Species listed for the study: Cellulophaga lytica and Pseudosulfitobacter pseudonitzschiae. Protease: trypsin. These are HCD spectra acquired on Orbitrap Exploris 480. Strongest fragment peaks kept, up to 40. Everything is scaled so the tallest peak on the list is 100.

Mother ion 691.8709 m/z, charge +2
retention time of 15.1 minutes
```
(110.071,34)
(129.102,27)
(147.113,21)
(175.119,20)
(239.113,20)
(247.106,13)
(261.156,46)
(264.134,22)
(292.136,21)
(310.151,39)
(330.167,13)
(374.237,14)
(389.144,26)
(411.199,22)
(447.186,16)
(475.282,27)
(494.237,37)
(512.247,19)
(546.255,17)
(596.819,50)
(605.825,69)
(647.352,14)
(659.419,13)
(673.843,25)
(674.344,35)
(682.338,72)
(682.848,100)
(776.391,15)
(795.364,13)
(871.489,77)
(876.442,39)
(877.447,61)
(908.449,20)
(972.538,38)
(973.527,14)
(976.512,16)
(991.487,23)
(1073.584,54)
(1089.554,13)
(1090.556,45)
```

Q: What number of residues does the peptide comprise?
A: The peptide is 13 residues long.

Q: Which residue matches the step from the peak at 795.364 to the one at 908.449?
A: It works out to 113.085, which fits leucine or isoleucine (L/I) (residue mass 113.084).

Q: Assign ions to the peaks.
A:
  147.113 y1 +K
  261.156 y2 +N
  374.237 y3 +I
  871.489 y8
  972.538 y9 +T
  1073.584 y10 +T
  605.825 y11++ +H
  310.151 b3 +ATH
  411.199 b4 +T
  512.247 b5 +T
  795.364 b8 +PDA
  908.449 b9 +I
  129.102 y1-H2O
  596.819 y11-H2O++
  494.237 b5-H2O
  991.487 b10-H2O
  239.113 TH internal
  110.071 imm H

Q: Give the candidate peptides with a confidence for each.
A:
  ATHTTPDAITINK: very high

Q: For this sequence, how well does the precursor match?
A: We calculate m/z 691.8673, so the error is +5.1 ppm.